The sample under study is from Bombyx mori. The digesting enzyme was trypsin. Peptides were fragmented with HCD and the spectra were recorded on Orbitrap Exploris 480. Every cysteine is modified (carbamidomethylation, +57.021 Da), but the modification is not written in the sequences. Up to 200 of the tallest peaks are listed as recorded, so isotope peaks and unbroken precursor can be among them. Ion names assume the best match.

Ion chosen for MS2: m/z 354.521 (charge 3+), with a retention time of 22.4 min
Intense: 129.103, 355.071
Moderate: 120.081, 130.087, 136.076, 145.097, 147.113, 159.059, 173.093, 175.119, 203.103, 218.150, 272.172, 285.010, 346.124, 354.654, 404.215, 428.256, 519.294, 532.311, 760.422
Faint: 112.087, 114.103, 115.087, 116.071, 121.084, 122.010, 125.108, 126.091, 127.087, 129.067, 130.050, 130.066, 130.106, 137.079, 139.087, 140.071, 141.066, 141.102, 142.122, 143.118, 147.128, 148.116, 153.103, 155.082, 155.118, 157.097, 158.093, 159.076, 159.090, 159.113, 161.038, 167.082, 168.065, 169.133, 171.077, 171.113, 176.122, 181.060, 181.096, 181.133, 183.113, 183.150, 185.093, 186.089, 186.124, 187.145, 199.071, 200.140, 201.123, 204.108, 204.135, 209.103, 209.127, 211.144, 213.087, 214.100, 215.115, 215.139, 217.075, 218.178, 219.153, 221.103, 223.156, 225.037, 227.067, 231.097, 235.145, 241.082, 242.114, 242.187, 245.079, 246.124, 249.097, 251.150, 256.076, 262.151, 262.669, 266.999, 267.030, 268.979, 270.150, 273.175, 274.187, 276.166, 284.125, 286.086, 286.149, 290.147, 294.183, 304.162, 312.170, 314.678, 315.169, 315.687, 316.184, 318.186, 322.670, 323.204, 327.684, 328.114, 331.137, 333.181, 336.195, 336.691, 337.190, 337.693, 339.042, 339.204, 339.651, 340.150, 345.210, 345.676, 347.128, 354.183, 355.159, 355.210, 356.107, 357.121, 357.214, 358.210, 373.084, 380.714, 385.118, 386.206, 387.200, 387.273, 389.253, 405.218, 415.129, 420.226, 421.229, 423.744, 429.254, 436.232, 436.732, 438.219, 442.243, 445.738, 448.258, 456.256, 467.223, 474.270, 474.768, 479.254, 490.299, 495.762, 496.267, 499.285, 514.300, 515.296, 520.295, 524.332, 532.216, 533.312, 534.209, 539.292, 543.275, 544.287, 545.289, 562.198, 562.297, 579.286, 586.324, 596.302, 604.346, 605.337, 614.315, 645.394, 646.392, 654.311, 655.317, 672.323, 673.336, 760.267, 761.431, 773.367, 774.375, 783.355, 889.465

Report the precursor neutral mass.
From (m/z − 1.00728) × 3 we get 1060.541 Da.

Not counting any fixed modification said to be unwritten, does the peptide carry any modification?
Negative.

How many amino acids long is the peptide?
Length: 10 residues.

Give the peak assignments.
- y1, 147.11
- y2, 218.15
- y3, 333.18
- y4, 404.22
- y5, 532.31
- y6, 645.39
- y6^2, 323.20
- y7, 760.42
- y7^2, 380.71
- y8, 889.47
- y9^2, 495.76
- b2, 173.09
- y1-18, 129.10
- y1-17, 130.09
- y2-18, 200.14
- y2-17, 201.12
- y3-18, 315.17
- y4-18, 386.21
- y5-18, 514.30
- y8-18^2, 436.23
- b2-18, 155.08
- b3-18, 284.13
- a2, 145.10
- int TED-18, 328.11
- int TED, 346.12
- int DLK, 357.21
- y1 M+1, 148.12
- y2 M+1, 219.15
- int TED M+1, 347.13
- y4 M+1, 405.22
- y8-18^2 M+1, 436.73
- y9^2 M+1, 496.27
- y5 M+1, 533.31
- y6 M+1, 646.39
- y7 M+1, 761.43

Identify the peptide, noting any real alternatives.
ATEDLKADAK
Confidence: very high
Other contenders: none in contention

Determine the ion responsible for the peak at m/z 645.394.
m/z 645.394 corresponds to y6, i.e. the last 6 residues (LKADAK), charge 1+.

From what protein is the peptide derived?
ZU5 domain-containing protein (A0A8R2M8G5), residues 1882 to 1891; the same sequence is also encoded elsewhere (other genes: 1).

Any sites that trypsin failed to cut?
1, after K6.